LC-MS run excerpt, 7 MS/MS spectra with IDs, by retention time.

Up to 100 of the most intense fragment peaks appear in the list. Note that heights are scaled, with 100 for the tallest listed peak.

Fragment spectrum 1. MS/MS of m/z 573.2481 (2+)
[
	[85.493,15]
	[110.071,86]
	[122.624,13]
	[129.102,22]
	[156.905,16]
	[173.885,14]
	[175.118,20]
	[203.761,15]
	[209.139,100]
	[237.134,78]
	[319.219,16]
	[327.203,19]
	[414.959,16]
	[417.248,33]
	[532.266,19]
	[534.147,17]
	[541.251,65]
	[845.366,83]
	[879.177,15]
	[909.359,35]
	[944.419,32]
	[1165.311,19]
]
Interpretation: HVDM[+15.9949]DDLER - firm, 99%
From protein: 8-amino-7-ketopelargonate synthase (BATR1942_06300, A0ABM5LWI7)
What each peak is:
209.139	a2
110.071	imm. H
845.366	y7-CH4SO
237.134	b2
541.251	parent-CH4SO^2
909.359	y7
417.248	y3
175.118	y1
532.266	y4

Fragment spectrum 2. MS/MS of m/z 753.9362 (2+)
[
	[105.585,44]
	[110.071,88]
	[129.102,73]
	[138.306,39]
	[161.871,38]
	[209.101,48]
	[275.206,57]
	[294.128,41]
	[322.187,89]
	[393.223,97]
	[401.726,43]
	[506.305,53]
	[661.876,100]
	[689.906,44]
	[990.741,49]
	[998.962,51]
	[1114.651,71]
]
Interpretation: LAHAILDQQLEKK - good, 90%
From protein: Pseudouridine synthase (BATR1942_02200, A0ABM5LU86)
What each peak is:
661.876	y11^2
393.223	b4
322.187	b3
110.071	imm. H
129.102	y1-H2O
1114.651	y9
275.206	y2
506.305	b5
209.101	internal AH

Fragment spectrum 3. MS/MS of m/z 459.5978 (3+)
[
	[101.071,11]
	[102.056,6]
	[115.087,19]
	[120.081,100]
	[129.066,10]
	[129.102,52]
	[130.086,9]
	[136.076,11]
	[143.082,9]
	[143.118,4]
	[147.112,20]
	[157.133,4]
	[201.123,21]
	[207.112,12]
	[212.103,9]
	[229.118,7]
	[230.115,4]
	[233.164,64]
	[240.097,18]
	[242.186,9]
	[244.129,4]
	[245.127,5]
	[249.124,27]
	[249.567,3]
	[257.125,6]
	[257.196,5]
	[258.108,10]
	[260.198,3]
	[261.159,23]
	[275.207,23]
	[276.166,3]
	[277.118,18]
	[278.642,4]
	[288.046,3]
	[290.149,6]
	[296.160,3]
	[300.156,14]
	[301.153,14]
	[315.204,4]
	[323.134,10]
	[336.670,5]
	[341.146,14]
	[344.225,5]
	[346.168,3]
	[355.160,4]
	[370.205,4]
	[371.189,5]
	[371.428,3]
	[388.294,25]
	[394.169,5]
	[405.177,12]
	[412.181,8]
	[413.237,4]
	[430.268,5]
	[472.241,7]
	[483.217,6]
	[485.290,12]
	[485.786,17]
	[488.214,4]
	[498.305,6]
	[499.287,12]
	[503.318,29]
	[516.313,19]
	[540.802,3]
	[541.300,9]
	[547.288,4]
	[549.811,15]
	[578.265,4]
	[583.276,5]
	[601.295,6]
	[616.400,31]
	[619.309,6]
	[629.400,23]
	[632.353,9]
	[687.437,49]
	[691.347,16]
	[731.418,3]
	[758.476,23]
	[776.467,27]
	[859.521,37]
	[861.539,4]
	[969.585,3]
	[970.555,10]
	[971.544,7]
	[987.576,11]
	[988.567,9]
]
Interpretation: IFEQTAALDIKK - firm, 99%
From protein: Rieske [2Fe-2S] oxygenase (BATR1942_02845, A0ABM5LUR7)
What each peak is:
120.081	imm. F
233.164	a2
129.102	y1-H2O
687.437	y6
859.521	y8
616.400	y5
503.318	y4
249.124	internal FE-CO
388.294	y3
275.207	y2
261.159	b2
758.476	y7
201.123	internal LD-CO
147.112	y1
115.087	internal AA-CO
277.118	internal FE
240.097	internal EQ-H2O
485.786	y9-NH3^2
549.811	y10-H2O^2
300.156	internal ALD
485.290	y9-H2O^2
405.177	internal FEQ
101.071	imm. Q
987.576	y9
970.555	y9-NH3
258.108	internal EQ
242.186	internal IK
212.103	internal QT-H2O
143.082	internal AA
130.086	y1-NH3
632.353	y11^2
229.118	internal LD
619.309	b5
102.056	imm. E
601.295	b5-H2O
257.196	y2-H2O
344.225	y6^2
371.189	internal AALD
430.268	y8^2
244.129	internal TAA
230.115	internal QT
413.237	internal ALDI
969.585	y9-H2O

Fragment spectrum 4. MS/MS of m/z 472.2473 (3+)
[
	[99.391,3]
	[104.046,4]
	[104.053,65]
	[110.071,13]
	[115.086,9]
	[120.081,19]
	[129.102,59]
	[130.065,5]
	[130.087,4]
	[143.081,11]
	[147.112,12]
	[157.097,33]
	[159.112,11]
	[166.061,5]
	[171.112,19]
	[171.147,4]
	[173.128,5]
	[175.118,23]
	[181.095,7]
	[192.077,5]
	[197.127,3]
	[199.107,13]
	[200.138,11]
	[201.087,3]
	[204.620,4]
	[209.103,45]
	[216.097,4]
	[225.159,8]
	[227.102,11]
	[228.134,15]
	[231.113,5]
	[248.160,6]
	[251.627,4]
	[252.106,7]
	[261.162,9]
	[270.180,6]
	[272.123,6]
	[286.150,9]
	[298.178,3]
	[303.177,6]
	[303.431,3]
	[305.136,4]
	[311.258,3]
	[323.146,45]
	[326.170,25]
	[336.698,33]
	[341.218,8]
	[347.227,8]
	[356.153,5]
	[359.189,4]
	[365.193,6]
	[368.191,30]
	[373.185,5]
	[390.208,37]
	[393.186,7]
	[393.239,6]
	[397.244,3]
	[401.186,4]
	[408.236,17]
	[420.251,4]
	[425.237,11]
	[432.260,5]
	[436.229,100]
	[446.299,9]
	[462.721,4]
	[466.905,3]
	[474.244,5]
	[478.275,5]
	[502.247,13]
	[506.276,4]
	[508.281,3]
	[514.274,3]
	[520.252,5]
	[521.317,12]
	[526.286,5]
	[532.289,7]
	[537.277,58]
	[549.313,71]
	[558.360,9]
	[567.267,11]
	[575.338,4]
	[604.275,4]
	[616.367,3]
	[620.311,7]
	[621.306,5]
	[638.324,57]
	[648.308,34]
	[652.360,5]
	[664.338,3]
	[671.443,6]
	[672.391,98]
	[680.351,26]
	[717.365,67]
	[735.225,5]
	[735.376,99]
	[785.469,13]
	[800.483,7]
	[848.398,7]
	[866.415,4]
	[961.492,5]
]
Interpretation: AHNILMPTFSQR - firm, 99%
From protein: Bifunctional cytochrome P450/NADPH--P450 reductase (BATR1942_01195, A0ABN3Z921)
What each peak is:
436.229	b4
735.376	y6
549.313	b5
717.365	y6-H2O
104.053	imm. M
537.277	y4
638.324	y5
209.103	b2
323.146	b3
390.208	y3
368.191	y6^2
680.351	b6
175.118	y1
120.081	imm. F
171.112	internal PT-CO
408.236	a4
228.134	internal NI
110.071	imm. H
199.107	internal PT
521.317	a5
200.138	internal NI-CO
286.150	y2-NH3
341.218	internal NIL
532.289	b5-NH3
848.398	y7-H2O
620.311	y5-H2O
252.106	internal HN
181.095	internal PT-H2O
365.193	internal HNI
303.177	y2
520.252	y4-NH3
373.185	y3-NH3
961.492	y8-H2O
652.360	a6
478.275	internal HNIL
216.097	internal SQ
359.189	y6-H2O^2
866.415	y7
305.136	b3-H2O
Probably co-isolated: GVLPEVVTK, 2+, precursor 471.29. Ions: y1 147.112, b2 157.097, y2 248.160, b3 270.180, y3 347.227, y4 446.299, y5 575.338, y6 672.391, y7 785.469

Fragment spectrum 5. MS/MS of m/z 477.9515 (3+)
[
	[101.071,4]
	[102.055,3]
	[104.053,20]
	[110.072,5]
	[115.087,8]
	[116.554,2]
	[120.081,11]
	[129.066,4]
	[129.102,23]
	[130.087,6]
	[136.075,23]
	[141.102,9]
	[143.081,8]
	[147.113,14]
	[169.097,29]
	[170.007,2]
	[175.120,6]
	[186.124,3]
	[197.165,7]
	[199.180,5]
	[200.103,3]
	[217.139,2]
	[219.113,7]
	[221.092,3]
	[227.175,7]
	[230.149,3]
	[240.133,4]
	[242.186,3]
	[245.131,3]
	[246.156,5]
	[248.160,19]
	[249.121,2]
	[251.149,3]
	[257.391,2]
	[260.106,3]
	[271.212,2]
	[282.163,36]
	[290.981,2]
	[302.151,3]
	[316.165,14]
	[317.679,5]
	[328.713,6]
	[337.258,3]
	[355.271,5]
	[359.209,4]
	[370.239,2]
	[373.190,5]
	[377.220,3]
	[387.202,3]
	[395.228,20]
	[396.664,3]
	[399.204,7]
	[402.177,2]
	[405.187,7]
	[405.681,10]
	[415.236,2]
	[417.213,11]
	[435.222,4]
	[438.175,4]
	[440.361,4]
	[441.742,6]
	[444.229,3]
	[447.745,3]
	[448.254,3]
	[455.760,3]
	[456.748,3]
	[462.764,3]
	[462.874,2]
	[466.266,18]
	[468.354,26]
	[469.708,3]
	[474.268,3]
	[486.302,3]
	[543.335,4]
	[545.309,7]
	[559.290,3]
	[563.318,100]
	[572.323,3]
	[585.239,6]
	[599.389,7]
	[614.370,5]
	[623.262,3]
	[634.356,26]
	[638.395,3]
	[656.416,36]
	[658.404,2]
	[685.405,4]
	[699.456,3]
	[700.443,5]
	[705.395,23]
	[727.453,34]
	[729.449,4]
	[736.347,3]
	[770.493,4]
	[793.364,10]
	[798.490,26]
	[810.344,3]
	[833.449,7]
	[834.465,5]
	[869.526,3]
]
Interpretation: KLILMGAAAPAFTK - firm, 99%
From protein: Hydrolase (BATR1942_03085, A0ABN3Z6U3)
What each peak is:
563.318	y5
282.163	y5^2
656.416	b6
727.453	b7
169.097	internal AP
634.356	y6
798.490	b8
468.354	b4
705.395	y7
129.102	y1-H2O
104.053	imm. M
395.228	y3
248.160	y2
466.266	y4
316.165	internal PAF
147.113	y1
120.081	imm. F
417.213	internal PAFT
141.102	internal AP-CO
143.081	internal AA
115.087	internal AA-CO
833.449	y9
219.113	internal AF
227.175	internal LI
599.389	b5
545.309	y5-H2O
328.713	b6^2
130.087	y1-NH3
355.271	b3
199.180	internal LI-CO
317.679	y6^2
373.190	internal LMGA
129.066	internal GA
440.361	a4
240.133	internal AAP
101.071	internal GA-CO
770.493	a8
448.254	y4-H2O
200.103	internal GAA
260.106	internal MGA
230.149	y2-H2O
869.526	b9
699.456	a7
387.202	internal APAF
245.131	internal LM
337.258	b3-H2O
377.220	y3-H2O
302.151	internal LMG
242.186	b2
249.121	internal FT
415.236	internal ILMG
217.139	internal LM-CO

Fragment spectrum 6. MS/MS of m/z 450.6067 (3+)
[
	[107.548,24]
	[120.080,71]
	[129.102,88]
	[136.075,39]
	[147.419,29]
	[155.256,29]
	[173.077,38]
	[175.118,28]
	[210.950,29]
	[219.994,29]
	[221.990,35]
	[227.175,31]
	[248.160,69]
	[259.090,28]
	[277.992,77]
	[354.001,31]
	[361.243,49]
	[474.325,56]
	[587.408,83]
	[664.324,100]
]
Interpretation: SGKYDLVLLLTK - good, 90%
From protein: 2-dehydropantoate 2-reductase (BATR1942_11250, A0ABN3ZC91)
What each peak is:
664.324	b6
129.102	y1-H2O
587.408	y5
248.160	y2
474.325	y4
361.243	y3
136.075	imm. Y
227.175	internal LL

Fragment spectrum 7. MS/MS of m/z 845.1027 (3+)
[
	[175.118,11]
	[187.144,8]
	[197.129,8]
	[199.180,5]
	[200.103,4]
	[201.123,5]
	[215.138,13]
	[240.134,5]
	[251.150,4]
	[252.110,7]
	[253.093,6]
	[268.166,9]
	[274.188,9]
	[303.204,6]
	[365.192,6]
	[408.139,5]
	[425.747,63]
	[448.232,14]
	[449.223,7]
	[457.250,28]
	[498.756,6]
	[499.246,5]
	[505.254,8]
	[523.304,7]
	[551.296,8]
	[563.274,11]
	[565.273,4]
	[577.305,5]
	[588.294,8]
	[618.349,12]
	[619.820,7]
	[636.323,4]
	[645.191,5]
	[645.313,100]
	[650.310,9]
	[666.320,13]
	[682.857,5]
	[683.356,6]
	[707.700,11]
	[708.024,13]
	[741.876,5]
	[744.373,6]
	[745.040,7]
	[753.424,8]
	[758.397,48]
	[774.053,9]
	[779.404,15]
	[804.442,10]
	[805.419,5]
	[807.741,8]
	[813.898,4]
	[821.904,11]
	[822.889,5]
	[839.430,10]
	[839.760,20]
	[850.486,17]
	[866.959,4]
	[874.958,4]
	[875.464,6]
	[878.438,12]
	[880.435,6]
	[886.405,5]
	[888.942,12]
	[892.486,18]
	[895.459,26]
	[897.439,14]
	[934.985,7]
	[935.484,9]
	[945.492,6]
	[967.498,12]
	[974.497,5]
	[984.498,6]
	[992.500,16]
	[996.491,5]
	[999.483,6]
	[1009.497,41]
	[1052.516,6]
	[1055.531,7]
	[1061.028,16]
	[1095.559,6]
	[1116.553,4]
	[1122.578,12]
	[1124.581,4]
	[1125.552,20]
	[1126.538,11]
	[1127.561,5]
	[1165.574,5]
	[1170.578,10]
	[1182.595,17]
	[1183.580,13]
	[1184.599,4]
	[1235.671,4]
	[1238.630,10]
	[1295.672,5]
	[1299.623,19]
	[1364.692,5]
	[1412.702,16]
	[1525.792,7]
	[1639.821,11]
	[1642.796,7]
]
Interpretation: RPNMNVQGVELLSQYWESVRK - good, 90%
From protein: Pyruvate carboxylase (BATR1942_05205, A0ABM5LVT0)
What each peak is:
839.760	parent-NH3^3 M+1
1125.552	b10
1182.595	y9
897.439	b8
967.498	y7
618.349	y5
563.274	b10^2
804.442	y6
1238.630	b11
839.430	parent-NH3^3
449.223	b8^2
619.820	b11^2
498.756	b9^2
1095.559	y8
1295.672	y10
996.491	b9
499.246	b4
1165.574	y9-NH3
Probably co-isolated: ITAQHDLIYDELINHIGMPNAR, 3+, precursor 845.43. Ions: y1 175.118, b2 215.138, y4 457.250, b5 551.296, y5 588.294, y6 645.313, b6 666.320, y7 758.397, b7 779.404, b8 892.486, y8 895.459, y9 1009.497, y10 1122.578, b10 1170.578, y11 1235.671, b11 1299.623, b12 1412.702, b13 1525.792, y14 1642.796

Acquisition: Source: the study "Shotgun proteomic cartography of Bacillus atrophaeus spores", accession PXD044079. Origin (species): Bacillus atrophaeus ATCC 9372. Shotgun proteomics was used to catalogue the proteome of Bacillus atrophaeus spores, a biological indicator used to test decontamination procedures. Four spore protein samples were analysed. Experimental condition: strain: ATCC 9372; material: spores; extract: SDS-PAGE single band, trypsin digest. Digestion protease: trypsin. Analysis was carried out on Q Exactive HF.